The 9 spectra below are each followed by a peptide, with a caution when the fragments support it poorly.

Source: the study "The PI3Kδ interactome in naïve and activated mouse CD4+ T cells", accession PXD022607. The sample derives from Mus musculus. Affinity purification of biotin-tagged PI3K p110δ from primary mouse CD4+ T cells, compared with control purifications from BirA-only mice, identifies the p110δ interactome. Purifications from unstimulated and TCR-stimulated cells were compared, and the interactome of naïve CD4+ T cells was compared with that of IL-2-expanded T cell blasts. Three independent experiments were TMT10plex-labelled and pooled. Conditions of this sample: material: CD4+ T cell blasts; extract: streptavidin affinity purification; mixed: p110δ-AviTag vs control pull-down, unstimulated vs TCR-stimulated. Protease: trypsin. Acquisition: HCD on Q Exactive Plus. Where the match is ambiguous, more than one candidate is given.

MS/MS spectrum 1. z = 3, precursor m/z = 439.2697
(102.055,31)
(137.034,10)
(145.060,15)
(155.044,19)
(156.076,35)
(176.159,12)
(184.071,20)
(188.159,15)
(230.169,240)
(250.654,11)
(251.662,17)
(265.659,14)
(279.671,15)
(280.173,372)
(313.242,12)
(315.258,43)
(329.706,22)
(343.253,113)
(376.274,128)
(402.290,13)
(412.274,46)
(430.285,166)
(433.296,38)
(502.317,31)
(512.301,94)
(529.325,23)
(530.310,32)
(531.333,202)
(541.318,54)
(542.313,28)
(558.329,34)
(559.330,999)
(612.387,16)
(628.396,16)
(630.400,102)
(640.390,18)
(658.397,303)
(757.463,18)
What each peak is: 376.27 (y1 +K[+229.1629]), 433.30 (y2 +G), 502.32 (y3 +S[-18.0106]), 251.66 (y3²⁺), 280.17 (y4²⁺ +G), 329.71 (y5²⁺ +V), 343.25 (b1 +[+229.1629]-L), 430.29 (b2 +S), 559.33 (b3 +E), 658.40 (b4 +V), 757.46 (b5 +V), 542.31 (y4-NH3), 412.27 (b2-H2O), 541.32 (b3-H2O), 640.39 (b4-H2O), 315.26 (a1), 402.29 (a2), 531.33 (a3), 630.40 (a4), 184.07 (int. GS[-18.0106]G), 102.06 (Imm-E), 230.17 (cleaved tag)
Rank 1: [+229.1629]-LSEVVGS[-18.0106]GK[+229.1629]
Certainty: 90%
Other candidates: n/a
Calculated monoisotopic mass: 1314.7913 Da
Error: -3.1 ppm
Backbone bonds with an ion: 8 of 8
Protein's organism: Mus musculus
Precursor neutral mass: 1314.787 Da

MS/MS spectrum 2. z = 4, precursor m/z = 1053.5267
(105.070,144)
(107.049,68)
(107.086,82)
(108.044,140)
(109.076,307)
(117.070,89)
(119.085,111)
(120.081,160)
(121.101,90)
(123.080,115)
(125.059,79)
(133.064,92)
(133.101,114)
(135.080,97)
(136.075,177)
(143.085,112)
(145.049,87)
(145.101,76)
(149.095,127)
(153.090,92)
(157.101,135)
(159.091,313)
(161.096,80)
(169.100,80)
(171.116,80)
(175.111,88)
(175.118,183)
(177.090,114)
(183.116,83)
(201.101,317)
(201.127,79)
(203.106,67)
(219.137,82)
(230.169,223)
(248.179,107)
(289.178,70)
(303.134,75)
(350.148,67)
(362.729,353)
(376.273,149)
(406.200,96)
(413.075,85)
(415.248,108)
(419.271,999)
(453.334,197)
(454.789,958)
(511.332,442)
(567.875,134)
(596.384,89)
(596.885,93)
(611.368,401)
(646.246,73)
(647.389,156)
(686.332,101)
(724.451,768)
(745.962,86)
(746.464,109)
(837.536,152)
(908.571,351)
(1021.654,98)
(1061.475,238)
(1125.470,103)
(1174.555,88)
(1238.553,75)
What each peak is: 175.12 (y1 +R), 1125.47 (y8), 1238.55 (y9 +L), 415.25 (b2 +[+229.1629]-NA), 611.37 (b4 +PV), 724.45 (b5 +L), 837.54 (b6 +L), 908.57 (b7 +A), 1021.65 (b8 +L), 686.33 (y5-CH4SO), 1061.48 (y8-CH4SO), 1174.56 (y9-CH4SO), 136.08 (Imm-Y), 159.09 (Imm-W), 230.17 (cleaved tag)
Rank 1: [+229.1629]-NAPVLLALLGIWYINC[+57.0215]YGC[+57.0215]ETHALLPYDQYM[+15.9949]HR isolated at M+1
Certainty: 85%
Other candidates: n/a
Calculated monoisotopic mass: 4209.0841 Da
Backbone bonds with an ion: 9 of 32
Protein's organism: Mus musculus
Precursor neutral mass: 4210.078 Da (M+1 peak)

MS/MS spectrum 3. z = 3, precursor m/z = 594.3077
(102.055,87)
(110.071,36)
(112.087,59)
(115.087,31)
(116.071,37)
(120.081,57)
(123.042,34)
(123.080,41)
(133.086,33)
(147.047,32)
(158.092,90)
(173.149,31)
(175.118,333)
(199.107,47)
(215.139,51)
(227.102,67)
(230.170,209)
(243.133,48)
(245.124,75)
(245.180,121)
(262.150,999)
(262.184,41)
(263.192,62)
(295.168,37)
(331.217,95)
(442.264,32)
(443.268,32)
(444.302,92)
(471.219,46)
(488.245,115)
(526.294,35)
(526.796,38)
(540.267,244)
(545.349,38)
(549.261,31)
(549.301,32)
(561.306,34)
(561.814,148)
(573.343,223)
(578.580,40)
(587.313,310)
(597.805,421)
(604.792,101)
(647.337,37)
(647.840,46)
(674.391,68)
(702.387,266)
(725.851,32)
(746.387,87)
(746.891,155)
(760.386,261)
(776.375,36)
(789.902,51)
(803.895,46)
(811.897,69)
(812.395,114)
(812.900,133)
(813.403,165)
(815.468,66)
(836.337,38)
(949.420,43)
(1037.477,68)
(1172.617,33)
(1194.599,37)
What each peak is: 175.12 (y1 +R), 262.15 (y2 +S), 488.25 (y4 +PE), 587.31 (y5 +V), 540.27 (y9²⁺), 604.79 (y10²⁺ +E), 725.85 (y12²⁺ +LE), 331.22 (b1 +[+229.1629]-T), 444.30 (b2 +L), 573.34 (b3 +E), 702.39 (b4 +E), 815.47 (b5 +I), 1194.60 (b8 +LE[+21.9819]D), 158.09 (y1-NH3), 245.12 (y2-NH3), 471.22 (y4-NH3), 836.34 (y7-NH3), 949.42 (y8-NH3), 545.35 (a3), 674.39 (a4), 199.11 (int. PE-CO), 215.14 (int. LE-CO), 227.10 (int. PE), 243.13 (int. LE), 102.06 (Imm-E), 112.09 (Imm-R-NH3), 230.17 (cleaved tag)
Rank 1: [+229.1629]-TLEEILEDVPESR and a sodium ion in place of a proton (+21.982 Da), position not fixed by the fragments
Certainty: 90%
Other candidates: n/a
Protein's organism: Mus musculus
Precursor neutral mass: 1779.901 Da

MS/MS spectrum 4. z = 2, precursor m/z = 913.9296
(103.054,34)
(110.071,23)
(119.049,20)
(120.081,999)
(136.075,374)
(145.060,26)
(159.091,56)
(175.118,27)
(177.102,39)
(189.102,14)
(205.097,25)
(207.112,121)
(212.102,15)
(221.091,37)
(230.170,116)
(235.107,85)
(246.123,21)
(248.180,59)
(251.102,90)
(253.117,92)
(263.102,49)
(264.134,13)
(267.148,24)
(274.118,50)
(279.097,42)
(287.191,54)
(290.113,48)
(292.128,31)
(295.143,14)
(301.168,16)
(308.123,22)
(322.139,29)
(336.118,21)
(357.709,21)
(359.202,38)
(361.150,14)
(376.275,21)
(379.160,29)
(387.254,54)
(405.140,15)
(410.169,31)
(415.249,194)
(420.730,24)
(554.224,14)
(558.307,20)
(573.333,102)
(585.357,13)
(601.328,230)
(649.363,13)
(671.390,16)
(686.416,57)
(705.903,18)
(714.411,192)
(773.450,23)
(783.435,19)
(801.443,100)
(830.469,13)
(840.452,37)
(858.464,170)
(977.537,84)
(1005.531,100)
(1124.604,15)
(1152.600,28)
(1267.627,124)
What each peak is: 253.12 (y2 +FS), 287.19 (b1 +[+229.1629]-G), 415.25 (b2 +Q), 601.33 (b3 +W), 714.41 (b4 +L), 801.44 (b5 +S), 858.46 (b6 +G), 1005.53 (b7 +F), 1152.60 (b8 +F), 1267.63 (b9 +D), 235.11 (y2-H2O), 322.14 (y3-H2O), 379.16 (y4-H2O), 783.44 (b5-H2O), 840.45 (b6-H2O), 387.25 (a2), 573.33 (a3), 686.42 (a4), 773.45 (a5), 830.47 (a6), 977.54 (a7), 1124.60 (a8), 145.06 (int. SG), 177.10 (int. GF-CO), 205.10 (int. GF), 221.09 (int. YG), 251.10 (int. DY-CO), 263.10 (int. FD), 267.15 (int. FF-CO), 274.12 (int. SGF-H2O), 279.10 (int. DY), 290.11 (int. YGS-H2O), 292.13 (int. SGF), 295.14 (int. FF), 308.12 (int. YGS), 336.12 (int. DYG), 410.17 (int. FFD), 120.08 (Imm-F), 136.08 (Imm-Y), 159.09 (Imm-W), 230.17 (cleaved tag)
Rank 1: [+229.1629]-GQWLSGFFDYGSFS
Certainty: 99%
Other candidates: n/a
Calculated monoisotopic mass: 1825.8514 Da
Error: -3.7 ppm
Backbone bonds with an ion: 10 of 13
Protein's organism: Mus musculus
Precursor neutral mass: 1825.845 Da
Specificity: one end was not made by the enzyme

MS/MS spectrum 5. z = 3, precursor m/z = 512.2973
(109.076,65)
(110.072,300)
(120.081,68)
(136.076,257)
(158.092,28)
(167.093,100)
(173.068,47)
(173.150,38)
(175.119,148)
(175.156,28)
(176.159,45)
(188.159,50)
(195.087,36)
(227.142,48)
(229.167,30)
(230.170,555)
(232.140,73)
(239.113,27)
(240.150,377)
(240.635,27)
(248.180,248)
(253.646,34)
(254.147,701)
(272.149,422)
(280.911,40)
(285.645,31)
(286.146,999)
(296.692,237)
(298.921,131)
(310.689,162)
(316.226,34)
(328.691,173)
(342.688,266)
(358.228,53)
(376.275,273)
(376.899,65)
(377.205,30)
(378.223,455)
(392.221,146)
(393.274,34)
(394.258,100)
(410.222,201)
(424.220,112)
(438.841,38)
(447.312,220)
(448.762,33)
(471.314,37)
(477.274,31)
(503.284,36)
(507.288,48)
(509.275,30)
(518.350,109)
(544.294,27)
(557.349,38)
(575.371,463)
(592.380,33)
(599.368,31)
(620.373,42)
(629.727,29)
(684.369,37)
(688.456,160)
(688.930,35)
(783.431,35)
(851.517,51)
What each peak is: 376.28 (y1 +K[+229.1629]), 447.31 (y2 +A), 518.35 (y3 +A), 575.37 (y4 +G), 688.46 (y5 +L), 851.52 (y6 +Y), 377.21 (b1 +[+229.1629]-M[+15.9949]), 286.15 (b2²⁺ +H[+57.0215]), 684.37 (b3 +L), 342.69 (b3²⁺), 424.22 (b4²⁺ +Y), 509.28 (b6²⁺ +LG), 507.29 (b2-CH4SO), 620.37 (b3-CH4SO), 783.43 (b4-CH4SO), 110.07 (Imm-H), 136.08 (Imm-Y), 230.17 (cleaved tag)
Rank 1: [+229.1629]-M[+15.9949]H[+57.0215]LYLGAAK[+229.1629]
Certainty: 90%
Other candidates: n/a
Calculated monoisotopic mass: 1533.8743 Da
Error: -2.8 ppm
Backbone bonds with an ion: 8 of 8
Precursor neutral mass: 1533.870 Da

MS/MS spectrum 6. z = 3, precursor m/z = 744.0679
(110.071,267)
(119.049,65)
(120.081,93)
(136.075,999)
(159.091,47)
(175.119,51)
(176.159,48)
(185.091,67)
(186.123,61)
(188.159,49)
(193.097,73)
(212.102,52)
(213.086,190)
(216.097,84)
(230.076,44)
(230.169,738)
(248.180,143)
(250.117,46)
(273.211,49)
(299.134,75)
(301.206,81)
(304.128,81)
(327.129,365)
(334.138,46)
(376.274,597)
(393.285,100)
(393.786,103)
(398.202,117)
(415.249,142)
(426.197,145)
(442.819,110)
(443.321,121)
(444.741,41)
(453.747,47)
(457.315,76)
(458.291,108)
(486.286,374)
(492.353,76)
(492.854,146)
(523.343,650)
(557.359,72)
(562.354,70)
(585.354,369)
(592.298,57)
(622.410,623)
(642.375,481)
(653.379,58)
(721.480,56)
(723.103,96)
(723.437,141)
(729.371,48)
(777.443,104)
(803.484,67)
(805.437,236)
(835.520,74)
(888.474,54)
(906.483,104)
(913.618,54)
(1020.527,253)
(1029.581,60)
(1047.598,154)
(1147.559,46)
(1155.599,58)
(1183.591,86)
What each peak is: 376.27 (y1 +K[+229.1629]), 523.34 (y2 +F), 622.41 (y3 +V), 721.48 (y4 +V), 835.52 (y5 +N), 1047.60 (y7 +PD), 301.21 (b1 +[+229.1629]-A), 415.25 (b2 +N), 486.29 (b3 +A), 585.35 (b4 +V), 642.38 (b5 +G), 805.44 (b6 +Y), 906.48 (b7 +T), 1020.53 (b8 +N), 1183.59 (b9 +Y), 1029.58 (y7-H2O), 888.47 (b7-H2O), 273.21 (a1), 458.29 (a3), 557.36 (a4), 777.44 (a6), 1155.60 (a9), 185.09 (int. PD-CO), 213.09 (int. PD), 216.10 (int. TN), 230.08 (int. DN), 327.13 (int. PDN), 426.20 (int. PDNV), 120.08 (Imm-F), 136.08 (Imm-Y), 230.17 (cleaved tag)
Rank 1: [+229.1629]-ANAVGYTNYPDNVVFK[+229.1629]
Certainty: 99%
Other candidates: n/a
Calculated monoisotopic mass: 2229.1836 Da
Error: -0.8 ppm
Backbone bonds with an ion: 14 of 15
Precursor neutral mass: 2229.182 Da
Specificity: one end was not made by the enzyme

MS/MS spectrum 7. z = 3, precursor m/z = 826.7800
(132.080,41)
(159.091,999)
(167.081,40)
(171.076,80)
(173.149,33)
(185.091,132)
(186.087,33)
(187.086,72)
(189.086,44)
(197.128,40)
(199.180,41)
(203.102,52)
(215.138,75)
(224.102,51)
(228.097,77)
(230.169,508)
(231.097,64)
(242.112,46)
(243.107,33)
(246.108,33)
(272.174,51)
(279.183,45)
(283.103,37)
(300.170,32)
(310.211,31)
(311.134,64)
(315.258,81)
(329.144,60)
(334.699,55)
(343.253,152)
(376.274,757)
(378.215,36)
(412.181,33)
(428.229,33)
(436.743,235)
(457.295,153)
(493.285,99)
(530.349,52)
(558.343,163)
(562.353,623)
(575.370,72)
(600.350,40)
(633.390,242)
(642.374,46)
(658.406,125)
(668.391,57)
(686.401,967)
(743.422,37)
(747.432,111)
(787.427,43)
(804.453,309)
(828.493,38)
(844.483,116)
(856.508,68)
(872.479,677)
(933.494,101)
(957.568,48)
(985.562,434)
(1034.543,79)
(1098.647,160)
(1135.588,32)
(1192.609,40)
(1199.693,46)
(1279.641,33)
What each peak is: 376.27 (y1 +K[+229.1629]), 562.35 (y2 +W), 633.39 (y3 +A), 747.43 (y4 +N), 804.45 (y5 +G), 933.49 (y6 +E), 1034.54 (y7 +T), 1135.59 (y8 +T), 1192.61 (y9 +G), 1279.64 (y10 +S), 343.25 (b1 +[+229.1629]-I), 457.30 (b2 +N), 558.34 (b3 +T), 686.40 (b4 +Q), 872.48 (b5 +W), 985.56 (b6 +L), 1098.65 (b7 +L), 1199.69 (b8 +T), 787.43 (y5-NH3), 668.39 (b4-H2O), 315.26 (a1), 530.35 (a3), 658.41 (a4), 844.48 (a5), 957.57 (a6), 171.08 (int. TS-H2O), 185.09 (int. TT-H2O), 186.09 (int. NA), 189.09 (int. TS), 197.13 (int. LT-H2O), 203.10 (int. TT), 215.14 (int. LT), 228.10 (int. TSG-H2O), 231.10 (int. TE), 243.11 (int. GNA), 246.11 (int. TSG), 272.17 (int. WL-CO), 300.17 (int. WL), 428.23 (int. QWL), 159.09 (Imm-W), 230.17 (cleaved tag)
Rank 1: [+229.1629]-INTQWLLTSGTTEGNAWK[+229.1629]
Certainty: 75%
Other candidates: n/a
Precursor neutral mass: 2477.318 Da

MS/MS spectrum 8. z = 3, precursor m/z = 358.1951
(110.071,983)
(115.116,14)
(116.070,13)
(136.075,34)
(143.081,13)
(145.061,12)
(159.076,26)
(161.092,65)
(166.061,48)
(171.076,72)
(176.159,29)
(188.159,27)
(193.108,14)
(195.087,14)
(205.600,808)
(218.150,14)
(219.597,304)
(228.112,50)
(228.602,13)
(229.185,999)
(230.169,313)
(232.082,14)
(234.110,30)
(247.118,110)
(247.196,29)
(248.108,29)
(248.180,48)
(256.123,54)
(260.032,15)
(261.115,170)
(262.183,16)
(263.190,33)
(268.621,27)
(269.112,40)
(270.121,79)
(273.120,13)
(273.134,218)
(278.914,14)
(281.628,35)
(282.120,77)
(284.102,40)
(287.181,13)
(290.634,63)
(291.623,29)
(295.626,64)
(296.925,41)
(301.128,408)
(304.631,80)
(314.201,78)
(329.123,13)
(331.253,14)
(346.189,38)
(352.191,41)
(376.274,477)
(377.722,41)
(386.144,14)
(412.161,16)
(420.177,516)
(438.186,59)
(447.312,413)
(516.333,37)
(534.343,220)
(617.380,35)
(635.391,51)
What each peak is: 376.27 (y1 +K[+229.1629]), 447.31 (y2 +A), 534.34 (y3 +S), 635.39 (y4 +T), 301.13 (b2 +HY), 438.19 (b3 +H), 219.60 (b3²⁺), 270.12 (b4²⁺ +T), 516.33 (y3-H2O), 617.38 (y4-H2O), 377.72 (y5-H2O²⁺), 420.18 (b3-H2O), 261.12 (b4-H2O²⁺), 304.63 (b5-H2O²⁺), 273.13 (a2), 352.19 (p-H2O³⁺), 159.08 (int. SA), 110.07 (Imm-H), 136.08 (Imm-Y), 230.17 (cleaved tag)
Rank 1: HYHTSAK[+229.1629]
Certainty: 95%
Other candidates: n/a
Calculated monoisotopic mass: 1071.5664 Da
Error: -2.8 ppm
Backbone bonds with an ion: 5 of 6
Protein's organism: Mus musculus
Precursor neutral mass: 1071.563 Da

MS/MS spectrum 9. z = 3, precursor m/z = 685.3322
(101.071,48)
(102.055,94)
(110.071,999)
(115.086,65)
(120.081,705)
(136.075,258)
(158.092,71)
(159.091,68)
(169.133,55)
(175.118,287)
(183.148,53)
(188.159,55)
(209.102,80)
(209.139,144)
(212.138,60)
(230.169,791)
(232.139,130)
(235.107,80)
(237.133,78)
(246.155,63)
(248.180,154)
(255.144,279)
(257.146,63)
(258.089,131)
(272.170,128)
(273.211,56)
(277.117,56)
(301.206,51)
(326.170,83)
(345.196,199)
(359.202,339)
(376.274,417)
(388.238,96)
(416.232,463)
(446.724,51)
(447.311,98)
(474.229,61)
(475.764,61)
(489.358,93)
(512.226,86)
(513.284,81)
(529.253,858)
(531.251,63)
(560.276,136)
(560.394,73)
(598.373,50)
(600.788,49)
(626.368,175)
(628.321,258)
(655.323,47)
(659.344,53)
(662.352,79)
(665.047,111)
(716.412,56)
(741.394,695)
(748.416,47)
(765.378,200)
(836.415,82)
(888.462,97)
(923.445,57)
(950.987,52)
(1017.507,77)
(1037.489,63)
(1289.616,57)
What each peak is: 175.12 (y1 +R), 272.17 (y2 +P), 529.25 (y4 +PC[+57.0215]), 628.32 (y5 +V), 765.38 (y6 +H), 836.42 (y7 +A), 923.45 (y8 +S), 1037.49 (y9 +N), 345.20 (b1 +[+229.1629]-D), 416.23 (b2 +A), 513.28 (b3 +P), 626.37 (b4 +I), 741.39 (b5 +D), 888.46 (b6 +F), 1017.51 (b7 +E), 1289.62 (b10 +NSA), 158.09 (y1-NH3), 255.14 (y2-NH3), 512.23 (y4-NH3), 388.24 (a2), 598.37 (a4), 209.10 (int. AH), 209.14 (int. HV-CO), 237.13 (int. HV), 258.09 (int. PC[+57.0215]), 277.12 (int. FE), 326.17 (int. PID), 102.06 (Imm-E), 110.07 (Imm-H), 120.08 (Imm-F), 230.17 (cleaved tag)
Rank 1: [+229.1629]-DAPIDFENSAHVPC[+57.0215]PR
Certainty: 99%
Other candidates: n/a
Calculated monoisotopic mass: 2052.9890 Da
Error: -6.9 ppm
Backbone bonds with an ion: 14 of 15
Protein's organism: Mus musculus
Precursor neutral mass: 2052.975 Da
Specificity: one end was not made by the enzyme